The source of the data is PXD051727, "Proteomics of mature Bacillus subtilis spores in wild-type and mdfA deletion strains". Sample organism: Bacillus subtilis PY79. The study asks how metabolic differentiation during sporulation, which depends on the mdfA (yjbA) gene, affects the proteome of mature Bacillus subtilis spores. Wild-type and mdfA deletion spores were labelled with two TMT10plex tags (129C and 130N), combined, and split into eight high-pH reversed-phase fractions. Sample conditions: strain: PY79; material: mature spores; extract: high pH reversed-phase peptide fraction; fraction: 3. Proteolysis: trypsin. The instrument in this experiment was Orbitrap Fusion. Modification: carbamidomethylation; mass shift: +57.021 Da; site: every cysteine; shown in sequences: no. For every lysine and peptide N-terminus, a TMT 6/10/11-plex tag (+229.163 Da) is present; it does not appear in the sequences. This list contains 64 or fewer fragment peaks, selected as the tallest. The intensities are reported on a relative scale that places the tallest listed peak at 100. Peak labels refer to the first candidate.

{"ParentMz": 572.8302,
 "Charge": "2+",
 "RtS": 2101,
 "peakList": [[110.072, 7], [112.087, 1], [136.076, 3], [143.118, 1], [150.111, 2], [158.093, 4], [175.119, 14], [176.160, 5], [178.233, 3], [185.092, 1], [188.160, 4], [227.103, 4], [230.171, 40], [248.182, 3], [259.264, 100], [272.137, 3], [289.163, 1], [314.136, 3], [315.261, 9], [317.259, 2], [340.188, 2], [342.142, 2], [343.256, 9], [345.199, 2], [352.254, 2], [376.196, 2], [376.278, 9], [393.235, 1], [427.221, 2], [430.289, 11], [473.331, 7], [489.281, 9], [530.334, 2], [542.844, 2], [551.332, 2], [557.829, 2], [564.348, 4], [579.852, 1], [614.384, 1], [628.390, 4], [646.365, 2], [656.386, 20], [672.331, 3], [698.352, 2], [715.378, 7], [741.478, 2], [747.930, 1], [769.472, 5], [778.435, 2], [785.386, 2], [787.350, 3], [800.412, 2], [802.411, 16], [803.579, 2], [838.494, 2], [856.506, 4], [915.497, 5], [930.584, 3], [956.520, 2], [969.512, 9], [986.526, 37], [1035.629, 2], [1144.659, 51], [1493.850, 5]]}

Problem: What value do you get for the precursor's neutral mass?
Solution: With 1.00728 as the proton mass, (m/z − 1.00728) × 2 = 1143.646 Da.

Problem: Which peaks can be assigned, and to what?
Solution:
175.119	y1 +R
289.163	y2 +N
376.196	y3 +S
489.281	y4 +L
715.378	y6 +PE
802.411	y7 +S
343.256	b1 +I
430.289	b2 +S
656.386	b4 +PE
769.472	b5 +L
856.506	b6 +S
158.093	y1-NH3
272.137	y2-NH3
698.352	y6-NH3
785.386	y7-NH3
838.494	b6-H2O
315.261	a1
628.390	a4
741.478	a5
1144.659	p
314.136	internal SPE
340.188	internal PEL
427.221	internal SPEL
112.087	immonium R-NH3
230.171	tag ion

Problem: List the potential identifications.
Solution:
  ISPELSNR 0.99

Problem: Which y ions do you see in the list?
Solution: y1, y2, y3, y4, y6 and y7.

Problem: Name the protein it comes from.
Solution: Sporulation-killing factor biosynthesis protein SkfC (skfC, O31425), residues 363 to 370.